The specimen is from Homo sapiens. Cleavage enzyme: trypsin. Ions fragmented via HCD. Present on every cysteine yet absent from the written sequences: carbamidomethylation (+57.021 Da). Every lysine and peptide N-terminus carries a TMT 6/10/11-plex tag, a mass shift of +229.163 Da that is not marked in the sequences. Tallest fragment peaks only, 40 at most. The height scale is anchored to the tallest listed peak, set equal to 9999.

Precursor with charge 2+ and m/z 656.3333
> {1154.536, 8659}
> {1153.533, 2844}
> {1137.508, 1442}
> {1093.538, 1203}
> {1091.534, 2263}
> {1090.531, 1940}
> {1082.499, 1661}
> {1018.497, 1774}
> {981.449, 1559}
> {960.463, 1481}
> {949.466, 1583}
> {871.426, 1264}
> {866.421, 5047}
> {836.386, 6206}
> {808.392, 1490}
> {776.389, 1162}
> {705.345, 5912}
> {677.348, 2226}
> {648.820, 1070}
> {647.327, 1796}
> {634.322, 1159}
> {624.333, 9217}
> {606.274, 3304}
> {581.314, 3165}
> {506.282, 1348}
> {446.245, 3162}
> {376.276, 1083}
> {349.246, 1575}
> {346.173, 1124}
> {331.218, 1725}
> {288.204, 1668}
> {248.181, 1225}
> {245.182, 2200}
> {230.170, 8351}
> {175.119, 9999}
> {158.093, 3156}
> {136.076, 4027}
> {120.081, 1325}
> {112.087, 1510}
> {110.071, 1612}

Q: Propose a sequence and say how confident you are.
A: TDCVMISTR (0.99)

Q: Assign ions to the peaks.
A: 112.087: imm R-NH3, 158.093: y1-NH3, 175.119: y1, 230.170: cleaved tag, 331.218: b1, 346.173: y3-NH3, 446.245: b2, 606.274: b3, 647.327: prec-H2O^2+, 677.348: a4, 705.345: b4, 808.392: a5, 836.386: b5, 866.421: y7, 949.466: b6, 981.449: y8, 1018.497: b7-H2O